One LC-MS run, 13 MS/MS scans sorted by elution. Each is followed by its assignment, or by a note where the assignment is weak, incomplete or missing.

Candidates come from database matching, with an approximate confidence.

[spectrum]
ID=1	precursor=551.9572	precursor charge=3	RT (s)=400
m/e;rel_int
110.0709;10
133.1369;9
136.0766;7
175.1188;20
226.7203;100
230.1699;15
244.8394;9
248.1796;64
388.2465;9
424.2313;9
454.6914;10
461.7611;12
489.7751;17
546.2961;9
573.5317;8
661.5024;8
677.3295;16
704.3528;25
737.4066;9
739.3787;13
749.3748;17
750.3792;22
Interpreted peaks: nothing assigned
First choice: unidentified
Observed mass: 1652.850 Da

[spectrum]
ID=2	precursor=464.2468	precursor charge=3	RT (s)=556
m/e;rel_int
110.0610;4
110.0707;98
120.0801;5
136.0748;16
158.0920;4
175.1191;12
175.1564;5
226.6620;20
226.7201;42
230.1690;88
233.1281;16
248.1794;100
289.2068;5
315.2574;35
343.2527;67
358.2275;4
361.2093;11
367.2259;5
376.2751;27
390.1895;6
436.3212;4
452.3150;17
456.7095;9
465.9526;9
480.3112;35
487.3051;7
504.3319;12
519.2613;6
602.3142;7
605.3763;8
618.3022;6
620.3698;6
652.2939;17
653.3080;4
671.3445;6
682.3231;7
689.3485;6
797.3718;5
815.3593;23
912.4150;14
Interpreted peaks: nothing assigned
First choice: none found
Observed mass: 1389.719 Da

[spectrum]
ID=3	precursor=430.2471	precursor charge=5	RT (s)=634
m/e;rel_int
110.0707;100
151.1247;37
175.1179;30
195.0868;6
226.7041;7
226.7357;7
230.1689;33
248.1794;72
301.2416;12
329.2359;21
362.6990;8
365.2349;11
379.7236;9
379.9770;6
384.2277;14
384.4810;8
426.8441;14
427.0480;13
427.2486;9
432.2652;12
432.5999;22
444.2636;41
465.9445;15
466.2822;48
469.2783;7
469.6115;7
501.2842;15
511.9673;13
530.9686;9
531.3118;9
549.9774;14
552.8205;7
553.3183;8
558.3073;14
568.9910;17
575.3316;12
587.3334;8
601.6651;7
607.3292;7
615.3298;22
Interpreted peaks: nothing assigned
First choice: not identified
Observed mass: 2146.199 Da

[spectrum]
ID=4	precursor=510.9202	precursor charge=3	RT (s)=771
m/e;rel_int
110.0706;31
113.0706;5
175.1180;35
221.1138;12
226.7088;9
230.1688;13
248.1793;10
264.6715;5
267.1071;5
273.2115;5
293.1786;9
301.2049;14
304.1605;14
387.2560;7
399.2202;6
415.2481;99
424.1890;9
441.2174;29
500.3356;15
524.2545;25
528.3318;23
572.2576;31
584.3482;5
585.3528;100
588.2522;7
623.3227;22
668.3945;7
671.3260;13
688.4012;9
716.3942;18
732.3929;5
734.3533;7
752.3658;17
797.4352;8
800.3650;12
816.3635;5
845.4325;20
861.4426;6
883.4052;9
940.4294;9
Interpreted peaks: nothing assigned
First choice: none found
Observed mass: 1529.739 Da

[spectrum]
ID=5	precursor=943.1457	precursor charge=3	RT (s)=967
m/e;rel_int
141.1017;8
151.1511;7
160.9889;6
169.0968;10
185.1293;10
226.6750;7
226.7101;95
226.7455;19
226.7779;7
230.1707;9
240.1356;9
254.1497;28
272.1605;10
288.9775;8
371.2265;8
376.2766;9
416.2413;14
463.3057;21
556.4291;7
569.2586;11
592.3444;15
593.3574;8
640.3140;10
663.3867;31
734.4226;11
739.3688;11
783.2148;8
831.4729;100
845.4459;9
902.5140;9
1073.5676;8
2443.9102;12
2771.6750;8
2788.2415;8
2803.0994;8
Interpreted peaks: nothing assigned
First choice: unknown
Observed mass: 2826.415 Da

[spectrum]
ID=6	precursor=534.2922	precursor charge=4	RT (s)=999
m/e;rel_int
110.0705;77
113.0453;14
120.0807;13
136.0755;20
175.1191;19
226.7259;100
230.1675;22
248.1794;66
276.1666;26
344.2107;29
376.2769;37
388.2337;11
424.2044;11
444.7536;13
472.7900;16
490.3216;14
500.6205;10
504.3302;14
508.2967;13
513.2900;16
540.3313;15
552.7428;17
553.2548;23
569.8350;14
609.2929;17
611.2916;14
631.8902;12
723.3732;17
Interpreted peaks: nothing assigned
First choice: not identified
Observed mass: 2133.140 Da

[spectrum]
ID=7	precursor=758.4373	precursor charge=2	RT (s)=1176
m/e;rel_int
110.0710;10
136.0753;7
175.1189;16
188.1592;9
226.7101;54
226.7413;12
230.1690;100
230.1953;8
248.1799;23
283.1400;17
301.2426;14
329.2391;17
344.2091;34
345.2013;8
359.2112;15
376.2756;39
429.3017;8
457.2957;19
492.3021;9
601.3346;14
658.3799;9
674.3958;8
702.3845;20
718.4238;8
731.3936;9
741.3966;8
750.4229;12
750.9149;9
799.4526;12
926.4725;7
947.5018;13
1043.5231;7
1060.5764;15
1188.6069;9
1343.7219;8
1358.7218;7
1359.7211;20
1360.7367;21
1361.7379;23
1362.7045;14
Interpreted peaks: nothing assigned
First choice: unknown
Observed mass: 1514.860 Da

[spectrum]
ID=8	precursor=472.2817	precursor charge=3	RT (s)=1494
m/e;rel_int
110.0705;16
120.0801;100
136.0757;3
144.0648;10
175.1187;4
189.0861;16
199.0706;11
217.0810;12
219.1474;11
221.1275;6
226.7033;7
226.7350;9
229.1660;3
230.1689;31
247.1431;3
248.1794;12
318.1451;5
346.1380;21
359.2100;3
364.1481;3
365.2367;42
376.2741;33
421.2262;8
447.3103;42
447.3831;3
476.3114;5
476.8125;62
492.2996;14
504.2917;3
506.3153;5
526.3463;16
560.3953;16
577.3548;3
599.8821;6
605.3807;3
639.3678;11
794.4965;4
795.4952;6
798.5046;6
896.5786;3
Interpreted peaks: 376.27 [y1]; 447.31 [y2]; 560.40 [y3]; 639.37 [b3]; 365.24 [a1]; 189.09 [ES-CO internal]; 199.07 [ES-H2O internal]; 217.08 [ES internal]; 219.15 [FV-CO internal]; 247.14 [FV internal]; 120.08 [immonium F]; 136.08 [immonium Y]; 230.17 [tag ion]
First choice: (+229.16)-YFVESIAK(+229.16)
Estimated confidence: 0.65
Observed mass: 1413.823 Da

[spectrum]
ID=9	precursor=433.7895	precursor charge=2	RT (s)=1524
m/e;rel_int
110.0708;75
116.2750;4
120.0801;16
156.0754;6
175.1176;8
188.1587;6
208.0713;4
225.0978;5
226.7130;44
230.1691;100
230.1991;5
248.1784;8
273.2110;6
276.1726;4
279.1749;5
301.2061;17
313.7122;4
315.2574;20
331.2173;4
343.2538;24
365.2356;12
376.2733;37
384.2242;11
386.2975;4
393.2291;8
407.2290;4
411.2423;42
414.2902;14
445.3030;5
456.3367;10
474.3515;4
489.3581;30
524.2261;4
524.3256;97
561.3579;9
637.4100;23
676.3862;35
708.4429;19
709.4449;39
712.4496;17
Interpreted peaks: nothing assigned
First choice: not identified
Observed mass: 865.564 Da

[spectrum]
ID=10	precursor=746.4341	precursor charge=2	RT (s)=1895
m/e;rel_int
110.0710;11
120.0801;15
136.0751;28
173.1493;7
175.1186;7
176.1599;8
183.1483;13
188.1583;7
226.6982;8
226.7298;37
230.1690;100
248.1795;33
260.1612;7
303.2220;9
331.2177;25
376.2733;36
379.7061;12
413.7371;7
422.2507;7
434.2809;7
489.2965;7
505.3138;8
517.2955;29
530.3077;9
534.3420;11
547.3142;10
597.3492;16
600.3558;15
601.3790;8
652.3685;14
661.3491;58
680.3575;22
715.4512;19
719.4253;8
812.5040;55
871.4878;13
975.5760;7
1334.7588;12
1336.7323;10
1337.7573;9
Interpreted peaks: 376.27 [y1]; 505.31 [y2]; 715.45 [y4]; 812.50 [y5]; 975.58 [y6]; 331.22 [b1]; 517.30 [b2]; 680.36 [b3]; 601.38 [y3-NH3]; 303.22 [a1]; 489.30 [a2]; 652.37 [a3]; 136.08 [immonium Y]; 230.17 [tag ion]
First choice: (+229.16)-TWYPPLEK(+229.16)
Estimated confidence: 0.95
Formula: C67[13C]8H112N12[15N]2O17 | Calculated monoisotopic mass: 1490.8539 Da | Error: -0.2 ppm | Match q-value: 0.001 | Observed mass: 1490.854 Da

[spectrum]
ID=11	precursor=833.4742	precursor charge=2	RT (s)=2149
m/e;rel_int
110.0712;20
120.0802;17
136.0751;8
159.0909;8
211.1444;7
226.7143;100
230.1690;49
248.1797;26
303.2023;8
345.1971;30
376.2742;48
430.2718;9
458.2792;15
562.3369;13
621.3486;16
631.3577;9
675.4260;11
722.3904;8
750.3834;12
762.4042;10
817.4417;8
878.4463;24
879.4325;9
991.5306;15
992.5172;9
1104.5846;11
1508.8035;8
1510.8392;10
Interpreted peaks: nothing assigned
First choice: no confident match
Observed mass: 1664.934 Da

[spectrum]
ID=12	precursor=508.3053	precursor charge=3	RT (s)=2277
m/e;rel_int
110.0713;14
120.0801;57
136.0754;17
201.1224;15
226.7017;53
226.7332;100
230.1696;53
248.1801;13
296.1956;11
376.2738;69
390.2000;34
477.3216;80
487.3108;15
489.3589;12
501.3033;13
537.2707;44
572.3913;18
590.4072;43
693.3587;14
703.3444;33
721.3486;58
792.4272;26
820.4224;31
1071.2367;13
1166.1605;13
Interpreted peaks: 376.27 [y1]; 477.32 [y2]; 590.41 [y3]; 390.20 [b1]; 537.27 [b2]; 721.35 [b4]; 820.42 [b5]; 572.39 [y3-H2O]; 703.34 [b4-H2O]; 693.36 [a4]; 792.43 [a5]; 120.08 [immonium F]; 230.17 [tag ion]
First choice: (+229.16)-C(+57.02)FPSVLLTK(+229.16)
Estimated confidence: 0.99
Formula: C65[13C]8H121N13[15N]2O17S | Calculated monoisotopic mass: 1521.8995 Da | Error: -3.5 ppm | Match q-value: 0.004 | Observed mass: 1521.894 Da

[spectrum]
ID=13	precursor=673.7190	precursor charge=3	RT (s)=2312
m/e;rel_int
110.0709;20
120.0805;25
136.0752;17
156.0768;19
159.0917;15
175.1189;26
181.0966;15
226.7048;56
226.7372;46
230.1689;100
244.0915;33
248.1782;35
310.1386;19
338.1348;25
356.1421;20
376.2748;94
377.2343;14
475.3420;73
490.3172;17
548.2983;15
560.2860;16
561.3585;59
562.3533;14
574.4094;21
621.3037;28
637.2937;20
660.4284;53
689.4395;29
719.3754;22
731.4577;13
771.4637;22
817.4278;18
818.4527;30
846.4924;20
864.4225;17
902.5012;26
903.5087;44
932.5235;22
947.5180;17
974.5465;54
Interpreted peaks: nothing assigned
First choice: unidentified
Observed mass: 2018.135 Da

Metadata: Sample species: Arabidopsis thaliana. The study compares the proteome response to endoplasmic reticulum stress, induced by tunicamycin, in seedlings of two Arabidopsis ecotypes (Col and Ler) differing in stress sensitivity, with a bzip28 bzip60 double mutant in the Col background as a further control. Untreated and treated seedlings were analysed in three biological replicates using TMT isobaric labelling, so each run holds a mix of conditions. Experimental condition: material: whole seedlings. The proteins underwent trypsin digestion. Acquisition: HCD on Q Exactive.